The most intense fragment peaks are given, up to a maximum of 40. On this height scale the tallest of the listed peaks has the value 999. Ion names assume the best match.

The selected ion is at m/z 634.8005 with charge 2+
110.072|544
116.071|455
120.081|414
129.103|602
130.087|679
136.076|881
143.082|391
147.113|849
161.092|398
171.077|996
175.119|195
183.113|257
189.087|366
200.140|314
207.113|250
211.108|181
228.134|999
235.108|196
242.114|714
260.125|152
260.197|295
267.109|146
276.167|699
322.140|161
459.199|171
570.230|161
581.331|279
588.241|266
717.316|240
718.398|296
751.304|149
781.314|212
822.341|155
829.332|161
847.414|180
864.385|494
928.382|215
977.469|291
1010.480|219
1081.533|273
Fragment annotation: 120.081 = Imm-F, 175.119 = y1, 200.140 = a2, 211.108 = b2-NH3, 228.134 = b2, 276.167 = y2, 717.316 = y6-CH4SO, 781.314 = y6, 864.385 = y7-CH4SO, 928.382 = y7, 977.469 = y8-CH4SO
Proposed peptides:
1. INLFNEM(ox)DTR - secure, 99%
PTMs: oxidation on M7 | Precursor error: -0.2 ppm | Intensity explained: 29% | Bond coverage: 5 of 9 | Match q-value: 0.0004 | Precursor neutral mass: 1267.586 Da | Residues whose order the peaks leave open: I1-N2, N5-D8

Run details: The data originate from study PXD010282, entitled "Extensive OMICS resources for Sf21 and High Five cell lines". Species listed for the study: Spodoptera frugiperda and Trichoplusia ni. The proteins underwent trypsin digestion. The software merged each recognised isotope cluster into one peak at charge 1.